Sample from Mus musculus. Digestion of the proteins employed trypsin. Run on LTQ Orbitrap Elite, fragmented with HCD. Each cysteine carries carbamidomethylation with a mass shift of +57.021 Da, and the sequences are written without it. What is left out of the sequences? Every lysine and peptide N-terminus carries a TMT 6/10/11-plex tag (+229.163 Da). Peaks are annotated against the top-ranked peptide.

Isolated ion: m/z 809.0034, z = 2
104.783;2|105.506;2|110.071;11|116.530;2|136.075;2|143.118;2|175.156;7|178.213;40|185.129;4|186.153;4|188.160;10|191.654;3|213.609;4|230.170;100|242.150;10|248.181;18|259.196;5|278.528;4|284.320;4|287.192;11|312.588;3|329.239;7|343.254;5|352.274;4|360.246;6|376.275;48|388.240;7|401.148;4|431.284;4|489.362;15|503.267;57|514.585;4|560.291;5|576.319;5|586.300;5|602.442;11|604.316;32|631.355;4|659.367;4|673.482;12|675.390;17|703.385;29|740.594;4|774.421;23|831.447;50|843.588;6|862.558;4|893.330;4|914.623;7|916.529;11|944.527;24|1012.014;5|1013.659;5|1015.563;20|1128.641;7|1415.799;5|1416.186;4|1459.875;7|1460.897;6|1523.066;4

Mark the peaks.
376.275 (y1 +K), 489.362 (y2 +I), 602.442 (y3 +L), 673.482 (y4 +A), 843.588 (y6 +GI), 914.623 (y7 +A), 287.192 (b1 +G), 388.240 (b2 +T), 503.267 (b3 +D), 604.316 (b4 +T), 703.385 (b5 +V), 774.421 (b6 +A), 831.447 (b7 +G), 944.527 (b8 +I), 1015.563 (b9 +A), 1128.641 (b10 +L), 586.300 (b4-H2O), 259.196 (a1), 360.246 (a2), 576.319 (a4), 675.390 (a5), 916.529 (a8), 185.129 (int(IA)), 242.150 (int(AGI)), 230.170 (intact tag)

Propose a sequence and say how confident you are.
GTDTVAGIALIK (prob. 0.99)

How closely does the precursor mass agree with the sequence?
Theory gives m/z 809.0030; the error is then +0.5 ppm.

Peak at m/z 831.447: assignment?
The signal at m/z 831.447 corresponds to b7, namely the first 7 residues (GTDTVAG), charge 1+.

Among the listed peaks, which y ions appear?
y1, y2, y3, y4, y6 and y7.

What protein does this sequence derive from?
Nicotinamide phosphoribosyltransferase (Nampt, Q99KQ4), residues 217 to 228.